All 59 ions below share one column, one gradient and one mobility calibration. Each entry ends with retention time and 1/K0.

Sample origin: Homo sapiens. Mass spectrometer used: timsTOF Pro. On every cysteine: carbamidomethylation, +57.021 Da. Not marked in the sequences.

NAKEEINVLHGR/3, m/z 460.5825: 24.7 min, 1/K0 0.778
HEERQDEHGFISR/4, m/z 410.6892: 16.3 min, 1/K0 0.770
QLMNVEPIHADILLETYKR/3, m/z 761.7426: 72.0 min, 1/K0 1.030
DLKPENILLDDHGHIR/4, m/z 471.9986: 51.6 min, 1/K0 0.782
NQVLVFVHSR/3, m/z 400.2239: 40.5 min, 1/K0 0.761
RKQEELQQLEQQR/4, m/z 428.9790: 24.5 min, 1/K0 0.762
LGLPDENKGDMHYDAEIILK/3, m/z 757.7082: 63.6 min, 1/K0 0.964
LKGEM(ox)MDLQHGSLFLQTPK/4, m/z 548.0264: 54.9 min, 1/K0 0.840
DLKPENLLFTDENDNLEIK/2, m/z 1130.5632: 78.5 min, 1/K0 1.268
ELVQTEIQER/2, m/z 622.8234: 37.8 min, 1/K0 0.922
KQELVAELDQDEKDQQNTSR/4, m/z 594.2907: 35.1 min, 1/K0 0.876
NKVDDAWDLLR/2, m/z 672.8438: 60.5 min, 1/K0 0.971
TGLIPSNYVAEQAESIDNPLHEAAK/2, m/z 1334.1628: 74.8 min, 1/K0 1.349
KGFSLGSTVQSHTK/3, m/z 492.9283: 26.7 min, 1/K0 0.810
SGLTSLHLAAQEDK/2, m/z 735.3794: 40.8 min, 1/K0 1.034
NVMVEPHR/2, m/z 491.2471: 19.5 min, 1/K0 0.822
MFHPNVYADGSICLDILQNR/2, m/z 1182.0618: 77.8 min, 1/K0 1.299
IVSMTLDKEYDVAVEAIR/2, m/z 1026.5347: 74.3 min, 1/K0 1.237
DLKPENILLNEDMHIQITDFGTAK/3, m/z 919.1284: 85.4 min, 1/K0 1.020
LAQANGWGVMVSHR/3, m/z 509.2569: 44.5 min, 1/K0 0.827
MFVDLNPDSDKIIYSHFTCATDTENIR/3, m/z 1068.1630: 77.4 min, 1/K0 1.095
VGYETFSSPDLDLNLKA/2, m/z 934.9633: 78.0 min, 1/K0 1.162
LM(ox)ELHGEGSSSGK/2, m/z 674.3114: 15.5 min, 1/K0 0.970
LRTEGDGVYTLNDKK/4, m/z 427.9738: 27.9 min, 1/K0 0.773
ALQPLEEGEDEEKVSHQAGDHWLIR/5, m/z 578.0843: 55.8 min, 1/K0 0.901
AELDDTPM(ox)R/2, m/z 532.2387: 23.2 min, 1/K0 0.856
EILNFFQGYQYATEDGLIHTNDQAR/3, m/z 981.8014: 87.8 min, 1/K0 1.069
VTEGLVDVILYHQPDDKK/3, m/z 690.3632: 63.5 min, 1/K0 0.959
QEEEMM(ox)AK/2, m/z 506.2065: 4.3 min, 1/K0 0.833
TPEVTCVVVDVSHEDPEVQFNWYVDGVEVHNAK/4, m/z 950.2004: 86.3 min, 1/K0 1.131
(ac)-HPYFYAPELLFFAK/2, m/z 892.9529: 101.5 min, 1/K0 1.113
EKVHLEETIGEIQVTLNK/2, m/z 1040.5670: 62.5 min, 1/K0 1.203
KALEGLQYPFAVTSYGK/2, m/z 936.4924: 65.0 min, 1/K0 1.147
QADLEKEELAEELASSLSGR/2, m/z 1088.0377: 73.0 min, 1/K0 1.246
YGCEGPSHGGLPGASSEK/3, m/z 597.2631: 27.1 min, 1/K0 0.839
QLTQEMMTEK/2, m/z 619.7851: 34.0 min, 1/K0 0.940
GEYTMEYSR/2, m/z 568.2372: 30.7 min, 1/K0 0.905
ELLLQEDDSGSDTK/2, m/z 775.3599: 43.5 min, 1/K0 1.037
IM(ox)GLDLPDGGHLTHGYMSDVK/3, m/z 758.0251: 60.0 min, 1/K0 0.937
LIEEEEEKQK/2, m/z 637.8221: 17.4 min, 1/K0 0.940
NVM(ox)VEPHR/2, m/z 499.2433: 13.4 min, 1/K0 0.829
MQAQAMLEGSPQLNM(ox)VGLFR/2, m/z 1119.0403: 80.3 min, 1/K0 1.257
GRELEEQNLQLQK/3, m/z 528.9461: 33.5 min, 1/K0 0.804
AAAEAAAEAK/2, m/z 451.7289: 3.4 min, 1/K0 0.778
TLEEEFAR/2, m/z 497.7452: 38.3 min, 1/K0 0.840
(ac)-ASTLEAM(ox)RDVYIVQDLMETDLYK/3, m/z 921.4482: 95.4 min, 1/K0 1.132
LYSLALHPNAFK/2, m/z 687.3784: 54.2 min, 1/K0 1.038
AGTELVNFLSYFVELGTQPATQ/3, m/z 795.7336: 114.6 min, 1/K0 0.995
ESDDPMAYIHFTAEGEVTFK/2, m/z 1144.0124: 81.2 min, 1/K0 1.256
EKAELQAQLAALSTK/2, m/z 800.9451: 50.2 min, 1/K0 1.071
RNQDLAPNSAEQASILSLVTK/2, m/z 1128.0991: 69.7 min, 1/K0 1.277
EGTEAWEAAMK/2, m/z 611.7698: 44.4 min, 1/K0 0.900
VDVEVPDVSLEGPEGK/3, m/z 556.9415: 66.0 min, 1/K0 0.776
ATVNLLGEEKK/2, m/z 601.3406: 31.3 min, 1/K0 0.937
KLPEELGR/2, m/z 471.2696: 25.6 min, 1/K0 0.819
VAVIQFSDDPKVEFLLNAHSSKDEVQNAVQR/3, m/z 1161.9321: 70.6 min, 1/K0 1.168
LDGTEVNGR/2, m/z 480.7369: 19.2 min, 1/K0 0.811
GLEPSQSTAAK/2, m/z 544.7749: 19.7 min, 1/K0 0.847
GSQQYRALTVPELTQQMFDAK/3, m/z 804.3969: 86.0 min, 1/K0 1.054